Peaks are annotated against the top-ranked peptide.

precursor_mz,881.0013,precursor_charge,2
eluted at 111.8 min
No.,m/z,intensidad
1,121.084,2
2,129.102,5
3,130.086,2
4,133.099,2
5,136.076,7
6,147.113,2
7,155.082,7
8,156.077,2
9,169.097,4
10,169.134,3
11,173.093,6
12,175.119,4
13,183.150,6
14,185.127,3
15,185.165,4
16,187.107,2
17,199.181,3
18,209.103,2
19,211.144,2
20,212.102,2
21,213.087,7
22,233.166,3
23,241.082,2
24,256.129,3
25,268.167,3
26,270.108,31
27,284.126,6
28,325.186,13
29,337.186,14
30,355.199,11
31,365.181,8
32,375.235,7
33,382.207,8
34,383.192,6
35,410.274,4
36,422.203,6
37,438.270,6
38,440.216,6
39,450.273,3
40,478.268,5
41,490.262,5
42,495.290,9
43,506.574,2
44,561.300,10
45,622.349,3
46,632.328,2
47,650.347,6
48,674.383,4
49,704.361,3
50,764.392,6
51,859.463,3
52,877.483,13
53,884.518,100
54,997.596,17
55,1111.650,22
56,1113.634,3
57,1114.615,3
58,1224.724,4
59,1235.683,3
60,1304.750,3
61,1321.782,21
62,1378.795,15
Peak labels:
175.119  y1 +R
375.235  y3 +VT
490.262  y4 +D
561.300  y5 +A
674.383  y6 +L
884.518  y8 +PL
997.596  y9 +I
1111.650  y10 +N
1224.724  y11 +L
1321.782  y12 +P
1378.795  y13 +G
213.087  b2 +[+26.0157]-EG
270.108  b3 +G
383.192  b4 +L
440.216  b5 +G
650.347  b7 +PL
764.392  b8 +N
877.483  b9 +I
1304.750  y12-NH3
365.181  b4-H2O
422.203  b5-H2O
859.463  b9-H2O
355.199  a4
155.082  GP internal
183.150  PL-CO internal
185.127  LA internal
211.144  PL internal
268.167  LGP internal
325.186  PLN internal
382.207  GPLN internal
438.270  PLNI internal
Best hit: [+26.0157]-EGGLGPLNIPLLADVTR
Confidence: probable, 85%
Next best: none
PTMs: an acetaldehyde adduct on the N-terminus | Theoretical neutral mass: 1759.9832 Da | Mass error: +2.7 ppm | Share of listed intensity explained: 76% | Source protein: Peroxiredoxin-2 (PRDX2, P32119) | Protein positions: 93-109 | Observed mass: 1759.988 Da

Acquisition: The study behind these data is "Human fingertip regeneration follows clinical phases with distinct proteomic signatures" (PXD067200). This sample is of Homo sapiens origin. Experimental condition: material: wound fluid; clinical group: fingertip amputation wound; treatment: silicone finger cap. The peptides come from proteins digested with trypsin. MS used: Q Exactive HF.